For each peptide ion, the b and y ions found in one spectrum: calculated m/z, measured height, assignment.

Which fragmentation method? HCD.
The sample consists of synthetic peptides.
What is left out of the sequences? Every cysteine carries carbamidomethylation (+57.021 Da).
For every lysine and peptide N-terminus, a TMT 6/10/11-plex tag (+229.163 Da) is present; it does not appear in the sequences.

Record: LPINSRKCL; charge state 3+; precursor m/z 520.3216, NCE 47
343.254 (1000) b1
608.855 (160) y8^2+
553.391 (90) b3
440.307 (70) b2
649.390 (70) y3
292.133 (50) y2
667.434 (30) b4
1216.703 (30) y8
132.102 (20) y1
446.765 (20) y5^2+
455.787 (20) b6^2+
503.787 (20) y6^2+
754.466 (20) b5
1006.567 (20) y6
560.329 (10) y7^2+
910.567 (10) b6
1119.651 (10) y7

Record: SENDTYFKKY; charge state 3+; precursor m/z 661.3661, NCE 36
675.315 (1000) b4
654.392 (780) y6^2+
539.339 (260) y2
939.426 (240) b6
722.380 (230) b8^2+
446.245 (210) b2
833.448 (160) y9^2+
768.927 (150) y8^2+
560.288 (130) b3
1086.494 (130) b7
522.336 (120) y4^2+
317.202 (110) b1
603.868 (100) y5^2+
1043.665 (100) y4
896.597 (90) y3
1206.729 (60) y5
711.905 (40) y7^2+
182.081 (20) y1

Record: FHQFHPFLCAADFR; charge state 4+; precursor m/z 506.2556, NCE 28
322.187 (1000) y2
642.356 (620) b3
585.806 (520) b7^2+
463.745 (500) b5^2+
508.251 (490) y4
579.289 (480) y5
437.214 (400) y3
390.873 (230) b7^3+
739.319 (220) y6
722.363 (200) b9^2+
428.568 (130) b8^3+
757.882 (120) b10^2+
512.272 (100) b6^2+
370.163 (90) y6^2+
481.911 (80) b9^3+
548.766 (70) y9^2+
175.119 (60) y1
254.629 (60) y4^2+
321.682 (60) b3^2+
514.298 (60) b2
789.424 (60) b4
852.403 (60) y7
926.483 (60) b5
257.652 (50) b2^2+
549.261 (40) y13^3+
290.148 (30) y5^2+
377.239 (30) b1
395.216 (30) b4^2+
341.850 (20) b6^3+
426.705 (20) y7^2+
219.111 (10) y3^2+
505.590 (10) b10^3+
793.400 (10) b11^2+

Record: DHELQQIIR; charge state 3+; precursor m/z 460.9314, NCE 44
345.197 (1000) b1
482.256 (790) b2
175.119 (610) y1
241.632 (320) b2^2+
611.299 (260) b3
306.153 (200) b3^2+
401.287 (130) y3
529.346 (130) y4
288.203 (120) y2
657.404 (110) y5
770.488 (60) y6
724.383 (40) b4
362.695 (30) b4^2+
426.724 (20) b5^2+

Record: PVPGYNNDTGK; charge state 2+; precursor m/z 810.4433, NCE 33
426.291 (1000) b2
1194.595 (600) y9
534.345 (380) y3
597.801 (120) y9^2+
1086.542 (120) b8
433.297 (110) y2
376.276 (70) y1
877.458 (70) y6
763.415 (60) y5
327.223 (40) b1
580.366 (40) b4
649.372 (40) y4
743.429 (40) b5
1040.521 (40) y7
1097.542 (40) y8
857.472 (30) b6
1293.664 (30) y10
1187.589 (20) b9
971.515 (10) b7
1244.611 (10) b10

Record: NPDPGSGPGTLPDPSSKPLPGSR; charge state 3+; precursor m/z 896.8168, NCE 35
627.872 (1000) y10^2+
556.293 (600) b3
1254.737 (440) y10
344.213 (310) b1
854.421 (150) b7
1466.816 (150) y12
626.362 (140) y6
1434.706 (120) b13
416.225 (110) y4
797.399 (90) b6
1067.079 (90) y20^2+
175.119 (80) y1
733.912 (80) y12^2+
1222.627 (60) b11
710.367 (50) b5
1109.542 (50) b10
441.266 (40) b2
535.830 (30) y8^2+
1008.495 (30) b9
1173.119 (30) y22^2+
918.015 (20) y16^2+
1157.684 (20) y9

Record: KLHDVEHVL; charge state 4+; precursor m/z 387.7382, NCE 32
476.803 (1000) b4^2+
590.858 (960) b6^2+
350.760 (360) b2^2+
526.337 (320) b5^2+
318.204 (230) b4^3+
294.218 (190) b1^2+
419.289 (170) b3^2+
439.927 (170) b7^3+
394.241 (100) b6^3+
132.102 (80) y1
279.862 (60) b3^3+
231.170 (40) y2
351.227 (40) b5^3+
368.229 (30) y3
497.272 (20) y4
587.428 (20) b1
659.388 (20) b7^2+
596.340 (10) y5
700.512 (10) b2

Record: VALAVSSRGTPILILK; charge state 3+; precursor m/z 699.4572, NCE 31
884.567 (1000) y15^2+
329.239 (580) b1
489.360 (420) y2
376.276 (410) y1
507.319 (400) b8^2+
792.506 (390) y13^2+
804.506 (360) b14^2+
602.444 (350) y3
747.964 (340) b13^2+
849.048 (330) y14^2+
925.665 (330) y6
400.276 (290) b2
715.528 (270) y4
861.048 (270) b15^2+
586.353 (240) b10^2+
691.422 (210) b12^2+
513.360 (200) b3
584.397 (180) b4
683.465 (180) b5
756.987 (180) y12^2+
463.336 (170) y6^2+
1083.734 (160) y8
707.453 (110) y11^2+
535.830 (100) b9^2+
663.937 (60) y10^2+
828.612 (40) y5
1026.712 (30) y7
1608.005 (30) b14
1381.836 (20) b12
1494.921 (20) b13

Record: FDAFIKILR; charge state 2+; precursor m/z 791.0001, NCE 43
1089.735 (1000) y7
492.266 (880) b2
175.119 (680) y1
710.371 (490) b4
563.303 (410) b3
1204.761 (400) y8
823.455 (390) b5
590.860 (350) b6^2+
647.402 (200) b7^2+
377.239 (190) b1
288.203 (140) y2
703.944 (140) b8^2+
1018.697 (130) y6
1180.713 (120) b6
545.371 (100) y7^2+
758.545 (100) y4
871.629 (90) y5
401.287 (70) y3
1293.797 (70) b7